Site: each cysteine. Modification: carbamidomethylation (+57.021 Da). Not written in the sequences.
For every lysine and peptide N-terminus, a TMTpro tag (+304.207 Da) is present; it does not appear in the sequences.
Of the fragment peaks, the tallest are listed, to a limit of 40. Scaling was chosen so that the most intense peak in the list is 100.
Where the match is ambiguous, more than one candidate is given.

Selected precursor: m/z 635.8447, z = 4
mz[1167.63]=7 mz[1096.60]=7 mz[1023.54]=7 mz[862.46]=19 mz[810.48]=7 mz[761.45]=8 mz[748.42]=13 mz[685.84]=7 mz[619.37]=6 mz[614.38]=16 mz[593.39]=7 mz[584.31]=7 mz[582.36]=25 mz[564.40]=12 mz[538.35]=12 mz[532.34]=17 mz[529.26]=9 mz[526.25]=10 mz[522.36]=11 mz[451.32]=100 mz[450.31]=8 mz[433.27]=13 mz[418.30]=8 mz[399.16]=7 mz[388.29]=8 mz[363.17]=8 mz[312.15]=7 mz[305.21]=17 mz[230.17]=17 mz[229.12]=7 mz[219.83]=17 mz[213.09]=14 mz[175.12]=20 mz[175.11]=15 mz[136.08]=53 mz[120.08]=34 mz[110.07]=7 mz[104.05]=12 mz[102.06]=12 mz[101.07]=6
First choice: QVSENPDVVDVMLDLMK - 99%
Chemical formula: C98[13C]14H188N22[15N]4O35S2 | Monoisotopic mass: 2539.3523 Da | Share of listed intensity explained: 44% | Bonds covered: 8 of 16 | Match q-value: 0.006 | Order not shown by the fragments: P6-L13, D14-L15
Matched peaks: imm Q 101.07, imm E 102.06, imm M 104.05, cleaved tag 305.21, internal PDV 312.15, b1 433.27, y1 451.32, internal PDVVD 526.25, b2 532.34, y2 582.36, b3 619.37, b4 748.42, y4 810.48, b5 862.46

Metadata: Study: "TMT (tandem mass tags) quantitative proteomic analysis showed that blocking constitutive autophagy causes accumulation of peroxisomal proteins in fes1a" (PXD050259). Sample from Arabidopsis thaliana. Experimental condition: material: seedlings; medium: MS solid medium. The protease used was trypsin. Fragmentation: HCD; instrument: Q Exactive HF.